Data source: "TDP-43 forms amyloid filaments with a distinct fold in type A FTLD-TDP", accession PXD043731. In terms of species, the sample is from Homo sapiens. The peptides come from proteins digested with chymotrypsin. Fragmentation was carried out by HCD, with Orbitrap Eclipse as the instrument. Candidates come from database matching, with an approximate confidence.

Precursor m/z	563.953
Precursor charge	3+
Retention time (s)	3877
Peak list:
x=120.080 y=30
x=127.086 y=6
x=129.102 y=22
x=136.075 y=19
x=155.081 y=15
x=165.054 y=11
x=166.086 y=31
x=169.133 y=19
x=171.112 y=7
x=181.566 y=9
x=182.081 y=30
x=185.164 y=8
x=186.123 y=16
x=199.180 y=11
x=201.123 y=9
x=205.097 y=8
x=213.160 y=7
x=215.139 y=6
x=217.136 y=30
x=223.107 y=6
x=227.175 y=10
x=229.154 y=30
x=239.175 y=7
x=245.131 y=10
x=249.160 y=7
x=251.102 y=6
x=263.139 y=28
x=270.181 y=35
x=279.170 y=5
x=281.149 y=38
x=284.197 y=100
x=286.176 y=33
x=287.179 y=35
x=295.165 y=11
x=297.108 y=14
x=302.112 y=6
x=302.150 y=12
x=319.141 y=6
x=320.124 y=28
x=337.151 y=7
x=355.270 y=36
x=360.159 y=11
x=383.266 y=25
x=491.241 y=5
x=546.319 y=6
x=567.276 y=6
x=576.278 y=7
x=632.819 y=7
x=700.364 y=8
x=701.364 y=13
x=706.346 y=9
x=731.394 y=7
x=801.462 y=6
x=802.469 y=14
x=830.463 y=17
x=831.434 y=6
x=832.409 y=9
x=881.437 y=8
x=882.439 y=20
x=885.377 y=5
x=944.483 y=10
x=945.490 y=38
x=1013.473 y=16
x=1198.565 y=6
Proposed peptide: NVKDGTTHQTSLELF 0.60; alternatively other 0.40
Marked peaks: 120.08 (F immonium); 166.09 (y1); 186.12 (a2); 279.17 (y2); 491.24 (b9^2); 576.28 (b11-18^2); 632.82 (b12-18^2); 706.35 (b13^2)